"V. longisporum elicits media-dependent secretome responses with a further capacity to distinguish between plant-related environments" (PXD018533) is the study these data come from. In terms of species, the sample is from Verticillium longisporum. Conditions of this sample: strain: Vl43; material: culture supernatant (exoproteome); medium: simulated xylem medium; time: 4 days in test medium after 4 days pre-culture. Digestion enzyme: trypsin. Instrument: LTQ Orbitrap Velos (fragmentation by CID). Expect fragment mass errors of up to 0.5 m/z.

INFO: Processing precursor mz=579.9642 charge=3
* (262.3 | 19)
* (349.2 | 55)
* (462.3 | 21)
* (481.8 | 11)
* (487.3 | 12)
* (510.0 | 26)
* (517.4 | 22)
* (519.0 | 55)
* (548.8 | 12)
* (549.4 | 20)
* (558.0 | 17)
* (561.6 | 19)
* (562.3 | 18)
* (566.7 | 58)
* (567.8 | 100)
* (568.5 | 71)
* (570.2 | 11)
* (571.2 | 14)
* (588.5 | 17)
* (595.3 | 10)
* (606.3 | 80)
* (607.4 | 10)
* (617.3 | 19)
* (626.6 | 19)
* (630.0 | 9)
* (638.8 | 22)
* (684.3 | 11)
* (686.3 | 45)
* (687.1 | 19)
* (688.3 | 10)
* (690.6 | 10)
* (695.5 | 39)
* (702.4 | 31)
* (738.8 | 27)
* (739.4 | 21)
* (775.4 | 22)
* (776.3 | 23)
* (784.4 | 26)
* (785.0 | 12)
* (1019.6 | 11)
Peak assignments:
262.3,y2
349.2,y3
462.3,y4
481.8,b10++
487.3,b5
519.0,y10++
549.4,y5
558.0,b12-H2O++
566.7,b12++
595.3,b13++
606.3,y6
607.4,y6 isotope
617.3,y13-H2O++
626.6,y13++
630.0,b14-H2O++
638.8,b14++
690.6,y14++
695.5,b15++
702.4,b8
775.4,y16-H2O++
784.4,y16++
1019.6,b11 or y10-NH3
Candidate sequences: {"AVTSQSGAPYGLGSLSSR": "high"}
Formula: C73H120N22O27 | Monoisotopic mass: 1736.8693 Da | Precursor error: +0.8 ppm | Explained intensity: 55% | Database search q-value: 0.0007 | Order taken from the database: A1-V2, T3-S4, S6-A8, P9-Y10, G11-L12, S17-R18